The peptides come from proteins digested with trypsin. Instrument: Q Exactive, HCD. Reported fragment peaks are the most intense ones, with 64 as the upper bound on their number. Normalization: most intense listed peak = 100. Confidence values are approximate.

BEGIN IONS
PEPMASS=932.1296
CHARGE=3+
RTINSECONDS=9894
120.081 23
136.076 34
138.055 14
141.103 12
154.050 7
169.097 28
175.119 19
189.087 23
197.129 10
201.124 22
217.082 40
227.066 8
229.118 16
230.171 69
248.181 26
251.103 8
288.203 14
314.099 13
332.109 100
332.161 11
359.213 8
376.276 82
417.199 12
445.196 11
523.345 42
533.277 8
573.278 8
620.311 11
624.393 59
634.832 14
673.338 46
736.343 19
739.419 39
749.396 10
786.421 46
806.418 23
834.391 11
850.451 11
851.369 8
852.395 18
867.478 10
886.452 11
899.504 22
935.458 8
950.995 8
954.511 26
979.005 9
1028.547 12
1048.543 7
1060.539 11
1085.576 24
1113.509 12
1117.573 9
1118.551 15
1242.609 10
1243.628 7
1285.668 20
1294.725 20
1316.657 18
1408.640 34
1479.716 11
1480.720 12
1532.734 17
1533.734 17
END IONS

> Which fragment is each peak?
| m/z | ion |
|---|---|
| 175.119 | y1 +R |
| 288.203 | y2 +L |
| 749.396 | y6 |
| 806.418 | y7 +G |
| 935.458 | y8 +E |
| 1048.543 | y9 +L |
| 359.213 | b1 +(tmt)-E |
| 673.338 | b5 |
| 786.421 | b6 +L |
| 899.504 | b7 +L |
| 1028.547 | b8 +E |
| 1085.576 | b9 +G |
| 1316.657 | y13-CH4SO |
| 1532.734 | y15-CH4SO |
| 120.081 | F immonium |
| 230.171 | cleaved tag |
| 1533.734 | y15-CH4SO 13C |

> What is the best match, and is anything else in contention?
(tmt)-EGAGELLEGISEGM(ox)AGLEGFGQELR 99%

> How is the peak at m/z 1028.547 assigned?
You are looking at b8 at m/z 1028.547, which corresponds to the first 8 residues (EGAGELLE), charge 1+.

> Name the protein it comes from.
FHF complex subunit HOOK-interacting protein 1B (FHIP1B, Q8N612), residues 655 to 679.

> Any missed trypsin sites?
No, none.